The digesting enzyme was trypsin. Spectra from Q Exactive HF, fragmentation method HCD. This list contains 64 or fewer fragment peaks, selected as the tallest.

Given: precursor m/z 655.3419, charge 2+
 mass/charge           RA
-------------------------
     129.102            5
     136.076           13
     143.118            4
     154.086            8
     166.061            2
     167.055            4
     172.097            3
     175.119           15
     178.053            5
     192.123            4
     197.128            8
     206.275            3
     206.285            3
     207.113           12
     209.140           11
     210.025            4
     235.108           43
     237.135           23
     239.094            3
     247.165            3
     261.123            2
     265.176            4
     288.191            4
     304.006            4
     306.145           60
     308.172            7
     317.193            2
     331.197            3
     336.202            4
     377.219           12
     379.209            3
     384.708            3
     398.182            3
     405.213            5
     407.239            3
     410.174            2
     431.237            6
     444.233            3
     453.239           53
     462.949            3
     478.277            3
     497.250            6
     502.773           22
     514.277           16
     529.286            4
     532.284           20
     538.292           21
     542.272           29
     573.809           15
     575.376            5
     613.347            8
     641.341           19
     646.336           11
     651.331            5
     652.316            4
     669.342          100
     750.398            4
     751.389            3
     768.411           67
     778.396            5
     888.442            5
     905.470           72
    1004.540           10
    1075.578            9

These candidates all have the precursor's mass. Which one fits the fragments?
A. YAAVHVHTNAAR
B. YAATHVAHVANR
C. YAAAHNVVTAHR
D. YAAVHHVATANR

Chosen: A (YAAVHVHTNAAR). The matched b and y ions number 21 for A, 8 for B, 8 for C and 16 for D.

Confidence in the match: 99%
Fragment matches:
immonium Y	136.076
y1	175.119
a2	207.113
int VH-CO	209.140
b2	235.108
int VH	237.135
b3	306.145
int AVH	308.172
y3	317.193
int VHV	336.202
a4	377.219
int AAVH	379.209
y7²⁺	384.708
b4	405.213
int AVHV	407.239
y4	431.237
y8-H2O²⁺	444.233
y8²⁺	453.239
b9²⁺	497.250
y9²⁺	502.773
y5-H2O	514.277
y10-H2O²⁺	529.286
y5	532.284
y10²⁺	538.292
b5	542.272
y11²⁺	573.809
a6	613.347
b6	641.341
prec-H2O²⁺	646.336
y6-H2O	651.331
y6-NH3	652.316
y6	669.342
y7-H2O	750.398
y7-NH3	751.389
y7	768.411
b7	778.396
y8-NH3	888.442
y8	905.470
y9	1004.540
y10	1075.578